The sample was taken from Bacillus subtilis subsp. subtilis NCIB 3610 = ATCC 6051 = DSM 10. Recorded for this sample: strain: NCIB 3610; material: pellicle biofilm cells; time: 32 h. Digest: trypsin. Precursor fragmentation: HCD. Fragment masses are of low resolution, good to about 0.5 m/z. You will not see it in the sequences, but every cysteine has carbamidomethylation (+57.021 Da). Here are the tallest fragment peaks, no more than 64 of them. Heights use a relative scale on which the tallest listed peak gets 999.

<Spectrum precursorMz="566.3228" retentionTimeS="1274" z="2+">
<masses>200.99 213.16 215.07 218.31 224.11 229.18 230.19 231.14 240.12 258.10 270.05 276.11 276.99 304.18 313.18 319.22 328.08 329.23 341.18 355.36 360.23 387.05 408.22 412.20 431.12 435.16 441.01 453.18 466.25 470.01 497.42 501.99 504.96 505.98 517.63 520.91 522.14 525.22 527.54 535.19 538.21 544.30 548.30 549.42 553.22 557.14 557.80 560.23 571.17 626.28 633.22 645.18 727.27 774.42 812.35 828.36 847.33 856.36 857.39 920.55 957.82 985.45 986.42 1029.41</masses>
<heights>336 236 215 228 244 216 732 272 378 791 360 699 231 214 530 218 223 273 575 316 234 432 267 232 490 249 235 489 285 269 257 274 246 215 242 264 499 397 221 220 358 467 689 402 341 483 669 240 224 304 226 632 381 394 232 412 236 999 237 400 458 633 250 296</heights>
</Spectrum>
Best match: RVGVLTTEEK
Est. probability: 0.99
Also possible: none in contention
Molecular formula: C48H86N14O17
Calculated monoisotopic mass: 1130.6295 Da
Precursor error: +1.3 ppm
Matched intensity: 23%
Bond coverage: 7 of 9
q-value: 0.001
From protein: Threonylcarbamoyl-AMP synthase (ywlC, P39153)
Protein positions: 269-278
Protein's organism: Bacillus subtilis
Precursor neutral mass: 1130.631 Da
Residues the ladder does not order: R1-G3
Interpreted peaks:
m/z 276.11: y2
m/z 304.18: y5^2
m/z 313.18: b3
m/z 412.20: b4
m/z 525.22: b5
m/z 557.14: parent-H2O^2
m/z 626.28: b6
m/z 727.27: b7
m/z 856.36: b8
m/z 857.39: b8 M+1
m/z 985.45: b9
m/z 986.42: b9 M+1